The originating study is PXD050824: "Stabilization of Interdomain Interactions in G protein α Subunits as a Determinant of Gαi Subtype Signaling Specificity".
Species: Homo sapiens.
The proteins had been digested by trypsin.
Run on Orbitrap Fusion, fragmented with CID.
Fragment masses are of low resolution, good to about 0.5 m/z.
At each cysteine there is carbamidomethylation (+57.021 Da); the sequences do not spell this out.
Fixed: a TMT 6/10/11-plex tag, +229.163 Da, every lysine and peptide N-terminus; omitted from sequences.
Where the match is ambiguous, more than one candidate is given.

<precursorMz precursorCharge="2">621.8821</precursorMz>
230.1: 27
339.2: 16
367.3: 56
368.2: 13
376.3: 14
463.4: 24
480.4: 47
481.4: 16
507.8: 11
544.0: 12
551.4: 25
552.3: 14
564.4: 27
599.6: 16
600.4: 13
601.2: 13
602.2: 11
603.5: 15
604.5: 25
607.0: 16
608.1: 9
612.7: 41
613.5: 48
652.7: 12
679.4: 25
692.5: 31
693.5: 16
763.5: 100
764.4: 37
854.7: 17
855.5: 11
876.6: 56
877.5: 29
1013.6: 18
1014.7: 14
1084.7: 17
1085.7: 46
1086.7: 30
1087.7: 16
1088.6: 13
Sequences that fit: {"HIAQTSK": "99%"}
Elemental formula: C49[13C]8H97N13[15N]2O15; Calculated mass: 1241.7498 Da; Precursor error: -0.1 ppm; Share of listed intensity explained: 58%; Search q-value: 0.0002; Precursor neutral mass: 1241.750 Da; Residues whose order the peaks leave open: none
Matched peaks: 763.5 = y5+, 367.3 = b1+, 876.6 = y6+, 480.4 = b2+, 612.7 = p-H2O++, 764.4 = y5+ M+1, 692.5 = y4+, 877.5 = y6+ M+1, 564.4 = y3+, 679.4 = b4+, 551.4 = b3+, 463.4 = y2+, 693.5 = y4+ M+1, 481.4 = b2+ M+1, 339.2 = a1+, 376.3 = y1+, 368.2 = b1+ M+1